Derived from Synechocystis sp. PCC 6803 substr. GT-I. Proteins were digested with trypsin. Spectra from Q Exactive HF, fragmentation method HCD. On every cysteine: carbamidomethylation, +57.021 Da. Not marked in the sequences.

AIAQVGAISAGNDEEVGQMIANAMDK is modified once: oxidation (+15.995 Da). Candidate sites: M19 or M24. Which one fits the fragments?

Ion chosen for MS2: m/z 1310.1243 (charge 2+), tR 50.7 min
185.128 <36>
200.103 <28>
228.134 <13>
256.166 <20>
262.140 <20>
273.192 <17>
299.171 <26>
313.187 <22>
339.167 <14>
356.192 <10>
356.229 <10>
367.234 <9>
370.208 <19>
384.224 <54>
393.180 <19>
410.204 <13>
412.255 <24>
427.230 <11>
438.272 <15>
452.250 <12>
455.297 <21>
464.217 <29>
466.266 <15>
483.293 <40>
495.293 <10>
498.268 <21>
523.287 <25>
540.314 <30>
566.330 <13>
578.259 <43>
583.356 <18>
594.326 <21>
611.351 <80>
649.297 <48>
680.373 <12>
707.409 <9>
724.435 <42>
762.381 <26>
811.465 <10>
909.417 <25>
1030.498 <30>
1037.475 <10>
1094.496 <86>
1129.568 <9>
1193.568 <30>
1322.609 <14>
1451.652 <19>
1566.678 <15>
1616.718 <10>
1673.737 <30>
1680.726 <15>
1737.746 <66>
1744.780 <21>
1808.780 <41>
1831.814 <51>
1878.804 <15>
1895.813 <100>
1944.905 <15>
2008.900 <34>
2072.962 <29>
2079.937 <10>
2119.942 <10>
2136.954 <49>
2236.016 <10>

It is M19, and not M24, that fits y4 at 464.217, y5 at 578.259 and y6 at 649.297. The location is M19: AIAQVGAISAGNDEEVGQM[Oxidation]IANAMDK.

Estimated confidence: confident
What each peak is:
- 262.14: y2
- 393.18: y3
- 464.22: y4
- 578.26: y5
- 649.30: y6
- 762.38: y7
- 909.42: y8
- 1037.48: y9
- 1094.50: y10
- 1193.57: y11
- 1322.61: y12
- 1451.65: y13
- 1566.68: y14
- 1680.73: y15
- 1737.75: y16
- 1808.78: y17
- 1895.81: y18
- 2008.90: y19
- 2079.94: y20
- 2136.95: y21
- 2236.02: y22
- 185.13: b2
- 256.17: b3
- 384.22: b4
- 483.29: b5
- 540.31: b6
- 611.35: b7
- 724.44: b8
- 811.47: b9
- 1030.50: y10-CH4SO
- 1129.57: y11-CH4SO
- 1616.72: y15-CH4SO
- 1673.74: y16-CH4SO
- 1744.78: y17-CH4SO
- 1831.81: y18-CH4SO
- 1944.91: y19-CH4SO
- 2072.96: y21-CH4SO
- 2119.94: y21-NH3
- 466.27: b5-NH3
- 523.29: b6-NH3
- 594.33: b7-NH3
- 707.41: b8-NH3
- 356.23: a4
- 455.30: a5
- 583.36: a7
- 200.10: internal AQ
- 228.13: internal QV
- 299.17: internal AQV
- 313.19: internal IAQ
- 356.19: internal AQVG
- 370.21: internal IANA
- 412.26: internal IAQV